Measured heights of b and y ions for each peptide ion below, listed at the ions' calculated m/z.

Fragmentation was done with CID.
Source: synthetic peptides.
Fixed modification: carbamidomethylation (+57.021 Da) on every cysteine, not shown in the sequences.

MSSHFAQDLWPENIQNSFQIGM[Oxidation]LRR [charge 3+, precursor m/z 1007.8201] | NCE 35
381.226|1 [y6²⁺]
443.171|9 [b4]
444.304|2 [y3]
445.255|1 [y7²⁺]
509.227|2 [b9²⁺]
562.306|9 [y9²⁺]
590.239|20 [b5]
591.340|7 [y4]
619.327|2 [y10²⁺]
661.276|11 [b6]
683.356|4 [y11²⁺]
715.314|1 [b12²⁺]
739.898|4 [y12²⁺]
761.445|4 [y6]
772.335|4 [b13²⁺]
789.335|12 [b7]
796.920|17 [y13²⁺]
828.877|5 [b14²⁺]
861.441|7 [y14²⁺]
889.504|2 [y7]
892.907|7 [b15²⁺]
904.362|22 [b8]
909.968|94 [y15²⁺]
949.928|4 [b16²⁺]
993.444|10 [b17²⁺]
1017.446|7 [b9]
1036.572|2 [y8]
1059.549|66 [y17²⁺]
1117.063|49 [y18²⁺]
1123.604|1 [y9]
1181.092|38 [y19²⁺]
1187.550|4 [b20²⁺]
1203.525|26 [b10]
1216.611|100 [y20²⁺]
1237.647|2 [y10]
1289.578|1 [b22²⁺]
1290.145|70 [y21²⁺]
1300.578|1 [b11]
1358.674|5 [y22²⁺]
1402.190|2 [y23²⁺]
1429.620|4 [b12]
1656.748|1 [b14]

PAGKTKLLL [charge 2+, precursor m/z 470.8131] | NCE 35
169.097|7 [b2]
226.119|2 [b3]
245.186|7 [y2]
348.724|4 [b7²⁺]
354.214|5 [b4]
358.270|11 [y3]
386.768|4 [y7²⁺]
405.266|100 [b8²⁺]
422.287|13 [y8²⁺]
455.261|2 [b5]
486.365|2 [y4]
583.356|6 [b6]
587.413|8 [y5]
696.440|10 [b7]
715.508|1 [y6]
772.529|21 [y7]
809.524|5 [b8]
843.566|7 [y8]

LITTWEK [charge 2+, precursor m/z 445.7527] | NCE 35
227.175|24 [b2]
328.223|2 [b3]
462.235|1 [y3]
563.282|4 [y4]
664.330|100 [y5]
777.414|2 [y6]

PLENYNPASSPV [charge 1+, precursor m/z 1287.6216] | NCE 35
454.230|2 [b4]
557.293|10 [y6]
617.293|5 [b5]
671.336|6 [y7]
731.336|22 [b6]
828.389|3 [b7]
899.426|12 [b8]
948.442|2 [y9]
986.458|27 [b9]
1073.490|100 [b10]
1077.485|2 [y10]
1170.543|4 [b11]
1190.569|1 [y11]

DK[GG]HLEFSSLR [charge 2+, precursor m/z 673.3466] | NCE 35
288.203|13 [y2]
358.172|16 [b2]
375.235|8 [y3]
426.235|1 [y7²⁺]
442.717|1 [b6²⁺]
462.267|21 [y4]
486.233|2 [b7²⁺]
495.231|73 [b3]
529.749|2 [b8²⁺]
586.291|2 [b9²⁺]
608.315|32 [b4]
609.336|58 [y5]
615.833|100 [y9²⁺]
737.358|16 [b5]
738.378|69 [y6]
851.462|65 [y7]
884.426|11 [b6]
971.458|5 [b7]
988.521|76 [y8]
1058.490|3 [b8]
1171.574|12 [b9]